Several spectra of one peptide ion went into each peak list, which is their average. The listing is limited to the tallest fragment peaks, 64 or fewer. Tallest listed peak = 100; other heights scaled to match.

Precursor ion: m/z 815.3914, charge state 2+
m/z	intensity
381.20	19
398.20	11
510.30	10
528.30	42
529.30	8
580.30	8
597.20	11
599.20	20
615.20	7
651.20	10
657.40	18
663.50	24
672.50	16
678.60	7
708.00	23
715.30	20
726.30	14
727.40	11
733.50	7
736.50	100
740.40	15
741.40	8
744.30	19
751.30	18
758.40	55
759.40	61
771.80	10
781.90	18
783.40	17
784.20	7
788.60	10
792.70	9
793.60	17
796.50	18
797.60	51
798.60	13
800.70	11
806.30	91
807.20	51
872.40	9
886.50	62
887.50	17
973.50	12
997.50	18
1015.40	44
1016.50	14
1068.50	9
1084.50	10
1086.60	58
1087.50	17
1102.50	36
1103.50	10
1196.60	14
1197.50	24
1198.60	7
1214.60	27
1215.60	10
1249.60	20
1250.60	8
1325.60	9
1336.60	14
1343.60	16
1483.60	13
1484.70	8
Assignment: SAGAEQAEKTEFSFK [0.99]
Monoisotopic mass: 1628.7682 Da; Explained intensity: 68%; From protein: Periaxin (Prx, Q63425); Taxon: Rattus norvegicus
Ions assigned: y3 381.20, b5-18 398.20, y4-18 510.30, y4 528.30, y4 isotope 529.30, b7-18 597.20, b7 615.20, y5 657.40, y11-18^2 663.50, y11^2 672.50, y12^2 708.00, b8-18 726.30, b14-18^2 733.50, y13^2 736.50, y6-18 740.40, b8 744.30, y6 758.40, y14^2 771.80, precursor-18^2 806.30, b9 872.40, y7 886.50, y7 isotope 887.50, b10 973.50, y8-18 997.50, y8 1015.40, y8 isotope 1016.50, b11-18 1084.50, y9 1086.60, y9 isotope 1087.50, b11 1102.50, b11 isotope 1103.50, y10-18 1196.60, y10 1214.60, y10 isotope 1215.60, b12 1249.60, b12 isotope 1250.60, b13 1336.60, y11 1343.60, b14 1483.60, b14 isotope 1484.70

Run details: Organism of origin: Rattus norvegicus. Peptides were fragmented with CID. Fragments were measured at unit resolution, so match them within 0.5 m/z.